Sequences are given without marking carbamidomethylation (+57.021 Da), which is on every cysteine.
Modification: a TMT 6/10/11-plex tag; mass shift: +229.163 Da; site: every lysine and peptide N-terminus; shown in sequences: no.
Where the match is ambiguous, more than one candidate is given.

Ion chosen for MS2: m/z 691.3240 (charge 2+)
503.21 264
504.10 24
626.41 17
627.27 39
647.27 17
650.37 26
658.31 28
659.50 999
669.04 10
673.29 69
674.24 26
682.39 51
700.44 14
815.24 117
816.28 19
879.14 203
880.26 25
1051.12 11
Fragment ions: 503.21 = b3, 504.10 = b3+i, 682.39 = precursor-H2O²⁺, 879.14 = y8, 880.26 = y8+i
Interpretation: TGN[Deamidated]GPM[Oxidation]SVCGR
Confidence: very low
Alternatives: TGN[Deamidated]GP[Oxidation]MSVCGR (very low)
Observed mass: 1380.633 Da

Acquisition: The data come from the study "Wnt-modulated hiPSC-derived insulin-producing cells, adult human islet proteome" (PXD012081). Species of origin: Homo sapiens. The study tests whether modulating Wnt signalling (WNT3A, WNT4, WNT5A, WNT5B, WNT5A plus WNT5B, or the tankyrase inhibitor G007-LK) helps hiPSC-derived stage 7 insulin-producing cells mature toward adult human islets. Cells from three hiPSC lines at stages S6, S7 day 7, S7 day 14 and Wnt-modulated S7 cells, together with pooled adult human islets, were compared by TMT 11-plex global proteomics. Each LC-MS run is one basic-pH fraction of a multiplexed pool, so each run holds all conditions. Sample details: run type: fraction series; material: hiPSC-derived pancreatic endocrine cells and adult pancreatic islets (mixed in TMT pool); extract: basic pH reversed-phase peptide fraction. Digest: trypsin. Acquisition details: instrument Orbitrap Fusion, fragmentation CID. Expect fragment mass errors of up to 0.5 m/z.